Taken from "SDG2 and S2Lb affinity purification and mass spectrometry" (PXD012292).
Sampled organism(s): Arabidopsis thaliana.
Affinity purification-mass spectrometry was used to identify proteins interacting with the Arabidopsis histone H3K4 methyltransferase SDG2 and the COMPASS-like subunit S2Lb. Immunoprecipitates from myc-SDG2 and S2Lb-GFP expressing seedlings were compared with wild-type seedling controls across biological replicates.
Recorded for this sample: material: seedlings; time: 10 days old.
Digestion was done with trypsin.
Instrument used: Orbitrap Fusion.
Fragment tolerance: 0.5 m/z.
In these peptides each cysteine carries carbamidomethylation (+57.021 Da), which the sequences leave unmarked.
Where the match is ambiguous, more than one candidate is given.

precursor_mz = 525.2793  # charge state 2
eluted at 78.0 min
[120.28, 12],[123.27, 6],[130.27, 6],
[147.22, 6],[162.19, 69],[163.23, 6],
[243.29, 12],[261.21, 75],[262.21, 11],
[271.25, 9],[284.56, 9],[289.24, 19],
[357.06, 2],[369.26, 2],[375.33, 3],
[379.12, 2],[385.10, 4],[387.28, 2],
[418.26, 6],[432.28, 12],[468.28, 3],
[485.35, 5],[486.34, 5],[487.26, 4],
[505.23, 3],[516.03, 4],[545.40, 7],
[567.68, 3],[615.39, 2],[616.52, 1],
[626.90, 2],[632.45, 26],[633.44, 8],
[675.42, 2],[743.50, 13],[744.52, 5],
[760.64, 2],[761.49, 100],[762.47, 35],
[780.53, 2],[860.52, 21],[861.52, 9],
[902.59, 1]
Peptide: [Acetyl]-FVESLGVEK
Est. probability: 85%
Modifications: acetylation on the N-terminus; Formula: C48H76N10O16; Mass error: -0.0 ppm; Matched intensity: 81%; Cleavages seen: 7 of 8; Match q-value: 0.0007; Measured neutral mass: 1048.544 Da; Stretches of unproven order: V7-E8
Peaks accounted for:
761.49,y7
261.21,a2
162.19,a1
762.47,y7 M+1
632.45,y6
860.52,y8
289.24,b2
743.50,y7-18
432.28,y4
120.28,Imm-F
271.25,b2-18
861.52,y8 M+1
633.44,y6 M+1
545.40,y5
147.22,y1
418.26,b3
375.33,y3
505.23,b4
615.39,y6-17
675.42,b6